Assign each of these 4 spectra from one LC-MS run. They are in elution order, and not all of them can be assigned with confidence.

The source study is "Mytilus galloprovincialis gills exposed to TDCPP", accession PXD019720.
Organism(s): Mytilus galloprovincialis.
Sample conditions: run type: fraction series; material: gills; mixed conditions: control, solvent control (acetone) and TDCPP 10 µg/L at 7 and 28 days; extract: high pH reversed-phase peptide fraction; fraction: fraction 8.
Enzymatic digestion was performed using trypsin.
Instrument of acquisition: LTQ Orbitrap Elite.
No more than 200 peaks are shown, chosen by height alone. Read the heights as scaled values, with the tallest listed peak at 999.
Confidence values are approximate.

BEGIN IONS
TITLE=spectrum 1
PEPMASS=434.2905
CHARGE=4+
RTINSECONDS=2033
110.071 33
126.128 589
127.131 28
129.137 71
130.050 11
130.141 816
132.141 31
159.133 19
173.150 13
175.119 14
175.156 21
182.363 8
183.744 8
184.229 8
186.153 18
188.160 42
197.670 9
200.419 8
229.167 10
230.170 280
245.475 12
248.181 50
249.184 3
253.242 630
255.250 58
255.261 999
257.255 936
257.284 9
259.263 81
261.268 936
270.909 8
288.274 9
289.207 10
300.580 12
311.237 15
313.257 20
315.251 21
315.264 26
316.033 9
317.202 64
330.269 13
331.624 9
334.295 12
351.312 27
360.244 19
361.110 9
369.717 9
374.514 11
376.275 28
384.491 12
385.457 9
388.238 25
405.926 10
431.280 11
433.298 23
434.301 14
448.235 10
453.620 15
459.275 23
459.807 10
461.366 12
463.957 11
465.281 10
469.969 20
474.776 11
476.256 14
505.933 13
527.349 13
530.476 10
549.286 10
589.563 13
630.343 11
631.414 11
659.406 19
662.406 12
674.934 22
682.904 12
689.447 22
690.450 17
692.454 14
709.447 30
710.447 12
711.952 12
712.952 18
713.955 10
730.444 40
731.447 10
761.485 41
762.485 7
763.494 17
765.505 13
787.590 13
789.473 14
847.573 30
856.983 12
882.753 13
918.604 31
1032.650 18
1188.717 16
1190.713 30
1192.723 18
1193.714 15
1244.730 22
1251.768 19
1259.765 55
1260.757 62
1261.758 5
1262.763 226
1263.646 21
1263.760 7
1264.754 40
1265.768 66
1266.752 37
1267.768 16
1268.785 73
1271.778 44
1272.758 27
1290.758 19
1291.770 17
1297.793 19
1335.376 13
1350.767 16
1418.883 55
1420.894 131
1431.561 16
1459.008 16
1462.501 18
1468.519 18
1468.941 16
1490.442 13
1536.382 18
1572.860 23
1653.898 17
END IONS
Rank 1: [+229.1629]-SAAK[+229.1629]AGGK[+229.1629]K[+229.1629]
Estimated probability: 85%
Next best: none of these (confidence 15%)
Chemical formula: C66[13C]16H144N16[15N]4O19; Precursor error: -0.3 ppm; Share of listed intensity explained: 25%; Bond coverage: 6 of 8; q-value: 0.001; Observed mass: 1733.133 Da
Peak assignments:
m/z 126.128: reporter ion
m/z 127.131: reporter ion
m/z 129.137: reporter ion
m/z 130.141: reporter ion
m/z 230.170: intact tag
m/z 289.207: a1
m/z 317.202: b1
m/z 360.244: a2
m/z 376.275: y1
m/z 388.238: b2
m/z 431.280: a3
m/z 459.275: b3
m/z 459.807: y5^2
m/z 847.573: y4
m/z 918.604: y5

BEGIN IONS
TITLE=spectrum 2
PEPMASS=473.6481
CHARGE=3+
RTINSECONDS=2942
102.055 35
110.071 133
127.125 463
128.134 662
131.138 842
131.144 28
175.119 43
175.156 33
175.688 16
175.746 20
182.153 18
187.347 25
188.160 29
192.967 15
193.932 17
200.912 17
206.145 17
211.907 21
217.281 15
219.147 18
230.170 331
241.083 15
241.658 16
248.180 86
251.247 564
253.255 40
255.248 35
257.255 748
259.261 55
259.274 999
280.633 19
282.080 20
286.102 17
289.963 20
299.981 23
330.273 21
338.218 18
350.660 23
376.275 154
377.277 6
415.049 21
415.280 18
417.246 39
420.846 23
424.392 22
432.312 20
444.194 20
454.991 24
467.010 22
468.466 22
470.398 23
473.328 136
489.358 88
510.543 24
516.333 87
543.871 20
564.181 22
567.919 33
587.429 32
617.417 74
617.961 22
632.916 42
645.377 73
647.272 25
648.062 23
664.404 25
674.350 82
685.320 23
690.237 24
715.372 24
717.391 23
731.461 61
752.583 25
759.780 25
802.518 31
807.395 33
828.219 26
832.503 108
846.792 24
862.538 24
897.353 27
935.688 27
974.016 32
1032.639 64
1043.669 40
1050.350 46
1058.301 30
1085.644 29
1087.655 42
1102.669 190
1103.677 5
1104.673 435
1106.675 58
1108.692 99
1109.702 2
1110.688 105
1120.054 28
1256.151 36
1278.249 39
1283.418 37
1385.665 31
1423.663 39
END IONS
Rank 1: [+229.1629]-K[+229.1629]TNGIAK[+229.1629]
Estimated probability: 40%
Next best: none of these (confidence 60%)
Observed mass: 1417.922 Da
Peak assignments:
m/z 127.125: reporter ion
m/z 128.134: reporter ion
m/z 131.138: reporter ion
m/z 131.144: reporter ion
m/z 230.170: intact tag
m/z 376.275: y1
m/z 377.277: y1 iso1
m/z 587.429: b1
m/z 617.417: y4
m/z 731.461: y5
m/z 802.518: b3
m/z 832.503: y6
m/z 1043.669: b6

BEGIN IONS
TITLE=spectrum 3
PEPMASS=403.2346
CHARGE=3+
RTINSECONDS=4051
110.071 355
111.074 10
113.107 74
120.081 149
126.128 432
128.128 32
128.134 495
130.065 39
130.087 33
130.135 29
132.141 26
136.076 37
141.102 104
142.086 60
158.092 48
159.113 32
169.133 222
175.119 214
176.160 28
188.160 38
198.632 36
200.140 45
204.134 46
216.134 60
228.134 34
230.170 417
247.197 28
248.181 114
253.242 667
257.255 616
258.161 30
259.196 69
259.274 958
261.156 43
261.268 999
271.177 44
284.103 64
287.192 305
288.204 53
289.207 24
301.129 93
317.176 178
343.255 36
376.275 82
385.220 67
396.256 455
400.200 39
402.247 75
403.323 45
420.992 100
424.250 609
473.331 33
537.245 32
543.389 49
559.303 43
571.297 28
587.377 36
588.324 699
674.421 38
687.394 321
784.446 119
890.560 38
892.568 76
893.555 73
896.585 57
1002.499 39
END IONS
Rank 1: [+229.1629]-GHPVWNLR
Estimated probability: 75%
Next best: [+229.1629]-GHPVWNIR (confidence 20%)
Observed mass: 1206.682 Da
Peak assignments (top candidate):
m/z 110.071: imm(H)
m/z 111.074: imm(H) iso1
m/z 126.128: reporter ion
m/z 128.128: reporter ion
m/z 128.134: reporter ion
m/z 130.135: reporter ion
m/z 158.092: y1-17
m/z 175.119: y1
m/z 230.170: intact tag
m/z 259.196: a1
m/z 261.156: b3^2
m/z 271.177: y2-17
m/z 287.192: b1
m/z 288.204: y2
m/z 289.207: y2 iso1
m/z 385.220: y3-17
m/z 396.256: a2
m/z 400.200: VWN internal
m/z 424.250: b2
m/z 571.297: y4-17
m/z 588.324: y4
m/z 687.394: y5
m/z 784.446: y6

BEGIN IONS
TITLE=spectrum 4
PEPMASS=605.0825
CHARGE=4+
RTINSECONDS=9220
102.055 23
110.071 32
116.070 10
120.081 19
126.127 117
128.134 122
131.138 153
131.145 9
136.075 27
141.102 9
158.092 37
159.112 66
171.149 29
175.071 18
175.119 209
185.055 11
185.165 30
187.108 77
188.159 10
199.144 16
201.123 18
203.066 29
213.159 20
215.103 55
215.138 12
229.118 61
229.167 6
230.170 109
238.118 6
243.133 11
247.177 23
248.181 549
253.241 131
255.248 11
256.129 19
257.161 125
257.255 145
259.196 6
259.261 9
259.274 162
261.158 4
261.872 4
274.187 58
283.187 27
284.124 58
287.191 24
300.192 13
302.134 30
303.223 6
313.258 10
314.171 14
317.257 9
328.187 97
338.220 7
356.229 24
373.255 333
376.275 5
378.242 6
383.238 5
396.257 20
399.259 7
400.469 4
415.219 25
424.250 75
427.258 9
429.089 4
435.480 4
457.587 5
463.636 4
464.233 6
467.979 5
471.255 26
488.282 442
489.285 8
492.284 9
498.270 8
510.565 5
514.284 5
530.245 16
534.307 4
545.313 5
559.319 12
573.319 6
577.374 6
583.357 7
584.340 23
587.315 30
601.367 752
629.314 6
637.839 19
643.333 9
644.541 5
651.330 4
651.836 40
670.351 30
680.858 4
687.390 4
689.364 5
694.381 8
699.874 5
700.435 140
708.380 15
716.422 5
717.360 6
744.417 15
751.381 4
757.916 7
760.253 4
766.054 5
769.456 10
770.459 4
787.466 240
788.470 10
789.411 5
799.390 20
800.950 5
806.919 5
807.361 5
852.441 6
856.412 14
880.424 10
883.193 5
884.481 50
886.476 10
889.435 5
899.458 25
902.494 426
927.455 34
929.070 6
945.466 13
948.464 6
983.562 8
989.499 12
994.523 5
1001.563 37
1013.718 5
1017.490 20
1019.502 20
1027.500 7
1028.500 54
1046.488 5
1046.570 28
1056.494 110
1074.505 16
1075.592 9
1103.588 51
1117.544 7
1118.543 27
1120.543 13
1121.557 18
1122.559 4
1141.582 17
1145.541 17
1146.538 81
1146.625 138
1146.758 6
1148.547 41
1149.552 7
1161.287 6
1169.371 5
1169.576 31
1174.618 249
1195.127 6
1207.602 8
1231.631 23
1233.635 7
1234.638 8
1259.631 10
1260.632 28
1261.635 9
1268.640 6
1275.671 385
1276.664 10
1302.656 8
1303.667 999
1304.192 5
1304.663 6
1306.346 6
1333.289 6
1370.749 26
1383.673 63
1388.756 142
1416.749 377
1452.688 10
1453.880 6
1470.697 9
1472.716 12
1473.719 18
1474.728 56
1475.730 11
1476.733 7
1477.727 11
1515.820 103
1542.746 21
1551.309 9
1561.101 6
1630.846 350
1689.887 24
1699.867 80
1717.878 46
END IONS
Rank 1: unassigned
Observed mass: 2416.301 Da